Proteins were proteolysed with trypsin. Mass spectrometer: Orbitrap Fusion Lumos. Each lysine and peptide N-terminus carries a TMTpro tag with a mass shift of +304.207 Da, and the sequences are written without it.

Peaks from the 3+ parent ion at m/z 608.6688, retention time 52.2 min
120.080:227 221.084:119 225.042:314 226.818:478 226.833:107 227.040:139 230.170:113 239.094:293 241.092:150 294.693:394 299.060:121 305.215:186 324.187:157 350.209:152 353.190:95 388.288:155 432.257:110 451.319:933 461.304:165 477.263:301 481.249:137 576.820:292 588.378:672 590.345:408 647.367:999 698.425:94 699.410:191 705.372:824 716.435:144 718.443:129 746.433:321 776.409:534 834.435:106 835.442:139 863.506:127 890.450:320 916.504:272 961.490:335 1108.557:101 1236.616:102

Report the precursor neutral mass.
First m/z − 1.00728, then × 3: 1822.985 Da.

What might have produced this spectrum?
GDIDANAFQHK, 0.99

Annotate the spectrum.
mz,ion
120.080,imm(F)
294.693,y2^2
305.215,whole tag
350.209,y3-NH3^2
432.257,y4^2
451.319,y1
477.263,b2
588.378,y2
590.345,b3
698.425,y3-H2O
699.410,y3-NH3
705.372,b4
716.435,y3
776.409,b5
863.506,y4
890.450,b6
961.490,b7
1108.557,b8
1236.616,b9

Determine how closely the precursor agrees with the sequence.
Theoretical m/z 608.6680; mass error +1.2 ppm.